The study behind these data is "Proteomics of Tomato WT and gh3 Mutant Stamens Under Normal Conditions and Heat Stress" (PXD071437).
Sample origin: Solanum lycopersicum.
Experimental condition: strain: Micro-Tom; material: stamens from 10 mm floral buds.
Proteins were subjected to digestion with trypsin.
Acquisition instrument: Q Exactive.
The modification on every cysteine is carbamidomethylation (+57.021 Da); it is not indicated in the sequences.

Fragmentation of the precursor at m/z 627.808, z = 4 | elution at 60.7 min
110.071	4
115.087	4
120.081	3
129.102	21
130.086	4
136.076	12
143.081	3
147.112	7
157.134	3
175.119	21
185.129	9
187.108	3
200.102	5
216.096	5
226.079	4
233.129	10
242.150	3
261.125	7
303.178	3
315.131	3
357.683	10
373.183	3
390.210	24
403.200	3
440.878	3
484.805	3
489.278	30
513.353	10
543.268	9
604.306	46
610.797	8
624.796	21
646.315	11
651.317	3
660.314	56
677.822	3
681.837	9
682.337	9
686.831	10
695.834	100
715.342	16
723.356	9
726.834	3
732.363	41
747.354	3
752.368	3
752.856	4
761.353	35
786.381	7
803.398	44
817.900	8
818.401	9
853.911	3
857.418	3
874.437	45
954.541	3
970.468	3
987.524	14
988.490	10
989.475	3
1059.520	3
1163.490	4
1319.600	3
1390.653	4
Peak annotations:
175.119,y1 +R
303.178,y2 +Q
390.210,y3 +S
489.278,y4 +V
604.306,y5 +D
732.363,y6 +Q
803.398,y7 +A
874.437,y8 +A
987.524,y9 +L
543.268,b10++
624.796,b11++ +Y
660.314,b12++ +A
1390.653,b13 +A
695.834,b13++
761.353,b14++ +M
817.900,b15++ +L
373.183,y3-NH3
715.342,y6-NH3
357.683,y6-H2O++
786.381,y7-NH3
857.418,y8-NH3
752.368,y14-NH3++
970.468,b9-H2O
686.831,b13-H2O++
115.087,int AA-CO
143.081,int AA
157.134,int LA-CO
185.129,int LA
187.108,int VS
200.102,int AQ
216.096,int SQ
233.129,int PY-CO
261.125,int PY
315.131,int AQD
403.200,int PYAA
136.076,immonium Y
818.401,b15++ isotope
First choice: VKADRDESSPYAAMLAAQDVSQR [98%]
PTMs: none
Elemental formula: C104H170N32O38S
Matched intensity: 81%
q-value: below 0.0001
Precursor neutral mass: 2507.203 Da
Order taken from the database: V1-P10